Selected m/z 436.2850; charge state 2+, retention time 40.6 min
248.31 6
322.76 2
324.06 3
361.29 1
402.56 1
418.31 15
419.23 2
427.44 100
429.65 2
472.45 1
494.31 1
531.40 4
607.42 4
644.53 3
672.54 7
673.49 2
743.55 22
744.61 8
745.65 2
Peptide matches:
* QVILGITK (toss-up)
* QVLLGITK (toss-up)
Neutral mass: 870.555 Da
Labelled peaks, assuming the first:
248.31 6 y2
322.76 2 y6^2
324.06 3 n/a
361.29 1 y3
402.56 1 n/a
418.31 15 y4
419.23 2 y4 13C
427.44 100 precursor-H2O^2
429.65 2 n/a
472.45 1 n/a
494.31 1 b5-NH3
531.40 4 y5
607.42 4 b6-NH3
644.53 3 y6
672.54 7 n/a
673.49 2 n/a
743.55 22 y7
744.61 8 y7 13C
745.65 2 n/a

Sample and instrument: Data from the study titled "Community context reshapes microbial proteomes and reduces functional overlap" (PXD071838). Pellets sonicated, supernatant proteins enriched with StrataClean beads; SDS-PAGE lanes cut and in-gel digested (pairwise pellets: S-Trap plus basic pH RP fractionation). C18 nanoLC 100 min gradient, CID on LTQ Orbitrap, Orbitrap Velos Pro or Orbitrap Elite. Protein digestion was performed with trypsin. Note that fragmentation was by CID. Fragment m/z values are accurate only to about 0.5.